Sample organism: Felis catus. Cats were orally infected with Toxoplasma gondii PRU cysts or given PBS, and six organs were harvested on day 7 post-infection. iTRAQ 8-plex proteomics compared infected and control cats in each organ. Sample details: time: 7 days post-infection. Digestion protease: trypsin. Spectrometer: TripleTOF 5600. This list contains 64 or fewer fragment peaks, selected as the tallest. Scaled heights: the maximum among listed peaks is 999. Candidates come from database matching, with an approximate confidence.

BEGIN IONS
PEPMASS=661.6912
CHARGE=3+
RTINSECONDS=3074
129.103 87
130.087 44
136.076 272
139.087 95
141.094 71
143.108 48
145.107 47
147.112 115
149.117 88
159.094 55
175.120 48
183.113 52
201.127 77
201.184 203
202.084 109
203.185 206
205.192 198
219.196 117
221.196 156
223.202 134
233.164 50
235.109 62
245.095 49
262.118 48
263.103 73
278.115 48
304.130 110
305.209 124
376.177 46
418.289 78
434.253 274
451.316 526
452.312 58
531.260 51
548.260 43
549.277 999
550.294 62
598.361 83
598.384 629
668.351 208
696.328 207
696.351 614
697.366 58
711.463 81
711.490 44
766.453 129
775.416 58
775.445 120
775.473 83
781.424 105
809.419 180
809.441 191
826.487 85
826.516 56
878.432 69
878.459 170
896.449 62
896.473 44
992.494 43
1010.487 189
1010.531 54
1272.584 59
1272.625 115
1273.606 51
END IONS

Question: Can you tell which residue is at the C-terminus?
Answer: K, that is, lysine.

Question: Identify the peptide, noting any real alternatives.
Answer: [iTRAQ8plex]-EDFLSNFDIFK[iTRAQ8plex] (very high)

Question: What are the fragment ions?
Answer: 549.28 -> b(2)+ | 598.38 -> y(2)+ | 696.35 -> b(3)+ | 451.32 -> y(1)+ | 434.25 -> b(1)+ | 668.35 -> a(3)+ | 809.44 -> b(4)+ | 878.46 -> b(5)-H2O+ | 305.21 -> whole tag | 1272.63 -> b(8)+ | 826.49 -> y(4)+ | 711.46 -> y(3)+ | 263.10 -> int. DF | 235.11 -> int. DF-CO | 775.42 -> y(10)++ | 262.12 -> int. NF | 896.47 -> b(5)+ | 992.49 -> b(6)-H2O+